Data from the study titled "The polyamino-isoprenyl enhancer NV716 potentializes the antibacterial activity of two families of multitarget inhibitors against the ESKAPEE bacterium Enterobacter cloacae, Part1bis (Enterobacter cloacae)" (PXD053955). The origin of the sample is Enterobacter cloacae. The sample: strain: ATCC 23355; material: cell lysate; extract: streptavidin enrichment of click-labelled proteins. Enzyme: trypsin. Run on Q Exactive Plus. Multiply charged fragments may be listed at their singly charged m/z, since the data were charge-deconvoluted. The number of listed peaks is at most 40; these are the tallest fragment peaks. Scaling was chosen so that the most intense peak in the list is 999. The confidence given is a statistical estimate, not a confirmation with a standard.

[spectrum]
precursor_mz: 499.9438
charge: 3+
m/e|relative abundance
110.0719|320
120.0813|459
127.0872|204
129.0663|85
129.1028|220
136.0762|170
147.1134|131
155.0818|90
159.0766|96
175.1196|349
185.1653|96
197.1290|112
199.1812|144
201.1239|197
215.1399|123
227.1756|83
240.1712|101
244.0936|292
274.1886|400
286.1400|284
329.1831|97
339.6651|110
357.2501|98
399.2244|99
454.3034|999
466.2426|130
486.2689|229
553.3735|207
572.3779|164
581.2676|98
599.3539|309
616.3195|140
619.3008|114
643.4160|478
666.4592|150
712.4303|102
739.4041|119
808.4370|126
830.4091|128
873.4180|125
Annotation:
y1 +K 147.1134
y3 +PI 357.2501
y4 +P 454.3034
y5 +V 553.3735
y6 +L 666.4592
b2 +AS 159.0766
y1-H2O 129.1028
Likeliest peptide: ASGTDEATVLVPPIK [90%]
Modifications: none
Chemical formula: C66H112N16O23
Precursor mass error: +0.6 ppm
Share of listed intensity explained: 24%
Bonds covered: 6 of 14
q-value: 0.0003
Neutral mass: 1496.810 Da